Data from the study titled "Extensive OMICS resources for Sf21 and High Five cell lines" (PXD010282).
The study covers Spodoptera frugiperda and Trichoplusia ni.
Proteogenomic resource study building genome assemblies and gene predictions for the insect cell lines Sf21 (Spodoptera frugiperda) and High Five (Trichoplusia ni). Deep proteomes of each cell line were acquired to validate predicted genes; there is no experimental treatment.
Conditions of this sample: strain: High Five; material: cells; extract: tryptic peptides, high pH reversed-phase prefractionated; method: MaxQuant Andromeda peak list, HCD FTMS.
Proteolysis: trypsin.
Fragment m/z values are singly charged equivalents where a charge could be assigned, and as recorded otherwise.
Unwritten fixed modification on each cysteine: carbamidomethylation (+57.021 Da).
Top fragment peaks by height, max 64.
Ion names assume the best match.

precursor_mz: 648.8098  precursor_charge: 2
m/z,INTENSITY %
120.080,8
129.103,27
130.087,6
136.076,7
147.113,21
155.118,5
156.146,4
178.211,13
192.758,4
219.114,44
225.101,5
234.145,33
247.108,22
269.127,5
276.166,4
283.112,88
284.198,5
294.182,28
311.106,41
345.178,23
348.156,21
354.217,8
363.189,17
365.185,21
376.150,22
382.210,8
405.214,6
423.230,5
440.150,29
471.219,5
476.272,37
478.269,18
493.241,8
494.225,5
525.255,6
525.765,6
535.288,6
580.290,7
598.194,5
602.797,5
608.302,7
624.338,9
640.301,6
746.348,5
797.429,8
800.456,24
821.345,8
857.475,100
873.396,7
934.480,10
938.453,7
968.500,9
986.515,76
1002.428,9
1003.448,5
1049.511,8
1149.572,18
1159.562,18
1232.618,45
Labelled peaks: 129.103 -> y1-18; 130.087 -> y1-17; 136.076 -> imm Y; 147.113 -> y1; 234.145 -> y2; 247.108 -> b2-64; 269.127 -> int GPN; 283.112 -> a2; 311.106 -> b2; 345.178 -> y3-18; 363.189 -> y3; 376.150 -> b3-64; 382.210 -> int GPNI; 440.150 -> b3; 476.272 -> y4; 640.301 -> p-17(2+); 800.456 -> y7; 821.345 -> b7; 857.475 -> y8; 968.500 -> y9-18; 986.515 -> y9; 1149.572 -> y10
Putative IDs:
1) M[Oxidation]YEGPNIIESK	secure, 99%
Molecular formula: C56H89N13O20S
Monoisotopic mass: 1295.6068 Da
Mass error: -1.3 ppm
Intensity explained: 62%
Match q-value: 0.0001
Order not fixed by the main ion series: P5-I7